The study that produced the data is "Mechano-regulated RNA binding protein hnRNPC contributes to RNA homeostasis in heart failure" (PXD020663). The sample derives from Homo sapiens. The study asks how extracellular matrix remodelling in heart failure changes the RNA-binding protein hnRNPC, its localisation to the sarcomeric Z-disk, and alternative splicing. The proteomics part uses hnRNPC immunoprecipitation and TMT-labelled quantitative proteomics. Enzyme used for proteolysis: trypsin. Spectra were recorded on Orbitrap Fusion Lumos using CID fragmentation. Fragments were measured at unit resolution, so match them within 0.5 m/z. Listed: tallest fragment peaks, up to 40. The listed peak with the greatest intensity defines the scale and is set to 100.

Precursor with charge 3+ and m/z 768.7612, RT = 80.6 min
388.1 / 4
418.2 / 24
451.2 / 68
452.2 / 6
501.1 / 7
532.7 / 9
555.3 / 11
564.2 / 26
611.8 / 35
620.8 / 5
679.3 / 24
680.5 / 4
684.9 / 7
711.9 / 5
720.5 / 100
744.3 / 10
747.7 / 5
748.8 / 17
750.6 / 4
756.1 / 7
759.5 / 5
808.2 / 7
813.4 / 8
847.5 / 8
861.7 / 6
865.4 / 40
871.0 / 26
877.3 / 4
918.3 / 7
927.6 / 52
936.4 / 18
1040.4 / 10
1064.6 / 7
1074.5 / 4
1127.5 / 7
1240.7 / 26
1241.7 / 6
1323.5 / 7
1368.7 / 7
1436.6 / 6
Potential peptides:
#1 (tmtpro)-LPFNTYSIQAGEDLK(tmtpro)	very high
PTMs: a TMTpro tag on the N-terminus and a TMTpro tag on K15; Calculated monoisotopic mass: 2303.2658 Da; Precursor error: -1.8 ppm; Matched intensity: 85%; Cleavages seen: 11 of 14; Species: Homo sapiens; Observed mass: 2303.262 Da; Stretches of unproven order: P2-T5
Peak annotations: 720.5: b10^2, 451.2: y1, 927.6: b14^2, 865.4: y5, 611.8: b8-H2O^2, 564.2: y2 or b7^2, 871.0: b13^2, 1240.7: b8, 418.2: b1, 679.3: y3, 936.4: y6, 748.8: b11^2, 555.3: b7-H2O^2, 1040.4: b6, 532.7: y7^2, 847.5: y5-H2O, 684.9: b9^2, 1368.7: b9, 1127.5: b7, 861.7: b13-H2O^2, 1241.7: b8+i, 452.2: y1+i, 620.8: b8^2, 877.3: b5